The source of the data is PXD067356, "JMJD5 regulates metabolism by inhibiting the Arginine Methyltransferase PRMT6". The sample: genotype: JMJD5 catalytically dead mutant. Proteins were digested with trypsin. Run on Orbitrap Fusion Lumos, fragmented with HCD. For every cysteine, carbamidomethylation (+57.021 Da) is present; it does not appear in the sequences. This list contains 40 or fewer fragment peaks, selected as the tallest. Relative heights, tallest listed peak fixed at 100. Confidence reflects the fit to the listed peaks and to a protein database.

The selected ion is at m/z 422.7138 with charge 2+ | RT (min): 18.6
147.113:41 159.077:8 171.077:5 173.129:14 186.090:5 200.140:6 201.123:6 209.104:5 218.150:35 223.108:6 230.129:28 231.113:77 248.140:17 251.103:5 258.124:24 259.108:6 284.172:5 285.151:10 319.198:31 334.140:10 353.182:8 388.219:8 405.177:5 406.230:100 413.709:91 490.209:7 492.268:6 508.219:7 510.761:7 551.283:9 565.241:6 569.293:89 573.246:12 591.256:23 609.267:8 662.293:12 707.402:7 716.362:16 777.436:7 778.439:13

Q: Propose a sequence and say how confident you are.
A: QFYSTAK
Posterior probability: 0.99

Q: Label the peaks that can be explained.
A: y1 = 147.113 | y2 = 218.150 | y3 = 319.198 | y4 = 406.230 | y5 = 569.293 | y5²⁺ = 285.151 | y6 = 716.362 | y2-H2O = 200.140 | y2-NH3 = 201.123 | y4-H2O = 388.219 | y5-H2O = 551.283 | b2-H2O = 258.124 | b2-NH3 = 259.108 | b4-H2O = 508.219 | b5-H2O = 609.267 | a2 = 248.140 | prec-H2O²⁺ = 413.709 | int YS-CO = 223.108 | int YS = 251.103

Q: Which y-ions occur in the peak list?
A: y1, y2, y3, y4, y5 and y6.

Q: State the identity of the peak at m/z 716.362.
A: The peak at m/z 716.362 is y6: the last 6 residues (FYSTAK), charge 1+.